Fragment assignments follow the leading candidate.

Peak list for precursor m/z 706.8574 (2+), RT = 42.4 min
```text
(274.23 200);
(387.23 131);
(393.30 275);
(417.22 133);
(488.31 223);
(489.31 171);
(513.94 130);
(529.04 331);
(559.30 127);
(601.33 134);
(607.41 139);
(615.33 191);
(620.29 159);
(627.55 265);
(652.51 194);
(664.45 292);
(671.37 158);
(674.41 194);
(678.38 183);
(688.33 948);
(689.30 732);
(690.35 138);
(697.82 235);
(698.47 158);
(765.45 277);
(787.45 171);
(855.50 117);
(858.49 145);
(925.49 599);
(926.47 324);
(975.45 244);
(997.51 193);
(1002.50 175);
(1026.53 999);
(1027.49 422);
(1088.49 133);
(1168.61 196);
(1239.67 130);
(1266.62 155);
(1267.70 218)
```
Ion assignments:
393.30 y3
607.41 y5
664.45 y6
765.45 y7
925.49 y8
1026.53 y9
513.94 y9++
274.23 b3
387.23 b4
488.31 b5
1266.62 b12
1002.50 b10-H2O
620.29 a6
697.82 p-H2O++
926.47 y8 isotope
1027.49 y9 isotope
Top hit: SADITC[+57.0215]TGTIFVK
Reliability: 0.99
PTMs: carbamidomethylation on C6; Share of listed intensity explained: 46%; Bonds covered: 8 of 12; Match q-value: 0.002; Source protein: Hydroxyproline-rich glycoprotein (CHLRE_02g089450v5, A0A2K3E152); Location: 21-33; Measured neutral mass: 1411.700 Da; Peptide ends: one end was not made by the enzyme; Stretches of unproven order: S1-D3, T9-I10, F11-V12

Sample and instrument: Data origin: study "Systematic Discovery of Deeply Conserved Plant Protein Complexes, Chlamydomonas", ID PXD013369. Organism(s): Chlamydomonas reinhardtii. Sample conditions: run type: fraction series; material: whole cells; fraction: 50. Digestion of the proteins employed trypsin. Fragmentation was done with CID. Fragment tolerance: 0.5 m/z.